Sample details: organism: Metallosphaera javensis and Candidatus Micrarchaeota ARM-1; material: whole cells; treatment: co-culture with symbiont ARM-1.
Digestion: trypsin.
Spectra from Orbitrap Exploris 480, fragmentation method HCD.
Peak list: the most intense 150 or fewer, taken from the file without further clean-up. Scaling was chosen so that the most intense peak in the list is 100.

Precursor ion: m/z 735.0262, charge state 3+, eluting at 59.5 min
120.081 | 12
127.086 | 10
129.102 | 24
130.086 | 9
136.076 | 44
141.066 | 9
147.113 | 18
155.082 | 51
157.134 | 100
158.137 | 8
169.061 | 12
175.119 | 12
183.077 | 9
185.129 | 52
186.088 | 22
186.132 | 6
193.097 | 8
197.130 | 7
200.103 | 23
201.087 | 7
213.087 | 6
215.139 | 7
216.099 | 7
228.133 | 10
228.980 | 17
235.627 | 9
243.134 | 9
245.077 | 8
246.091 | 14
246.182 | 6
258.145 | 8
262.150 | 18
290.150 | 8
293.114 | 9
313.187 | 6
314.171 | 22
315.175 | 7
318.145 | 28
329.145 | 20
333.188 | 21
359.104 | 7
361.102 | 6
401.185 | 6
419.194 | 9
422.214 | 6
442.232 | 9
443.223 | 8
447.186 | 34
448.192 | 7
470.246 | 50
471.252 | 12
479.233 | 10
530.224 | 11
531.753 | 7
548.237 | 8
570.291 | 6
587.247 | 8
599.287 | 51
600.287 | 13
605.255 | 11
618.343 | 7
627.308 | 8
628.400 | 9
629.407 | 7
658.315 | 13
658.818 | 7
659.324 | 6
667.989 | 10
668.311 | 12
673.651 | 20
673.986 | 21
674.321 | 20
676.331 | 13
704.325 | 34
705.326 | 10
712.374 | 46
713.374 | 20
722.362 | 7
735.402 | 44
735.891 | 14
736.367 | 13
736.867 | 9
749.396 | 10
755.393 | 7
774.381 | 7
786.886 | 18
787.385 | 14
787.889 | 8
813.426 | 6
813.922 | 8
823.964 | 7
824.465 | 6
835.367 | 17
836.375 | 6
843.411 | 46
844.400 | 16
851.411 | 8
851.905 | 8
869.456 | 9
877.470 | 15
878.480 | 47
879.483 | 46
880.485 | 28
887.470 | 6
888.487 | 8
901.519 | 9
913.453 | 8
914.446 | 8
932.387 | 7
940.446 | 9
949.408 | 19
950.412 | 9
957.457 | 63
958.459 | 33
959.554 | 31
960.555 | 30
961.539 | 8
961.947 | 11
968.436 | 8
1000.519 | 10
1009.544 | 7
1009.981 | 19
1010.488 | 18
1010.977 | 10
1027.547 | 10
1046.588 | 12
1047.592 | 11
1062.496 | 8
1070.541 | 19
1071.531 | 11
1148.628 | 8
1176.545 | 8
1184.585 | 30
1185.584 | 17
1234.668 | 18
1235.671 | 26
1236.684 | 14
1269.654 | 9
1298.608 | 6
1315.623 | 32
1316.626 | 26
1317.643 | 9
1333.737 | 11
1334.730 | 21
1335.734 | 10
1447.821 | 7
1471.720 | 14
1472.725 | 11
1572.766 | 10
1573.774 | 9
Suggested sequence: AIPGYETGVMNLNMLEHASR, 99%
Formula: C94H151N27O30S2
Theoretical neutral mass: 2202.0562 Da
Error: +0.3 ppm
Share of listed intensity explained: 50%
Cleavages seen: 15 of 19
Labelled peaks:
ion	m/z
a2	157.134
y8	957.457
b2	185.129
PG internal	155.082
y5	599.287
y4	470.246
y6	712.374
y7	843.411
immonium Y	136.076
PGYE internal	447.186
y8 isotope	958.459
y11	1315.623
y10	1184.585
PGY internal	318.145
y11 isotope	1316.626
y3	333.188
y18^3+ isotope	673.986
y18^3+ 2nd isotope	674.321
y6 isotope	713.374
y18^3+	673.651
y18^2+	1009.981
y9	1070.541
y18^2+ isotope	1010.488
y2	262.150
y14^2+	786.886
y10 isotope	1185.584
MN internal	246.091
y13	1471.720
y14^2+ isotope	787.385
y5 isotope	600.287
y11^2+	658.315
y1	175.119
y4 isotope	471.252
y13 isotope	1472.725
PGYETG internal	605.255
y8^2+	479.233
PG-28 internal	127.086
NL internal	228.133
y14	1572.766
y14 isotope	1573.774
YE internal	293.114
LE internal	243.134
y4^2+	235.627
PGYET internal	548.237
y15^2+	851.411
y15^2+ isotope	851.905
TGV internal	258.145
a2 isotope	158.137
y14^2+ 2nd isotope	787.889
PGYE internal isotope	448.192
y11^2+ isotope	658.818
LE-28 internal	215.139
y11-17	1298.608
b2 isotope	186.132
y11^2+ 2nd isotope	659.324
y7^2+	422.214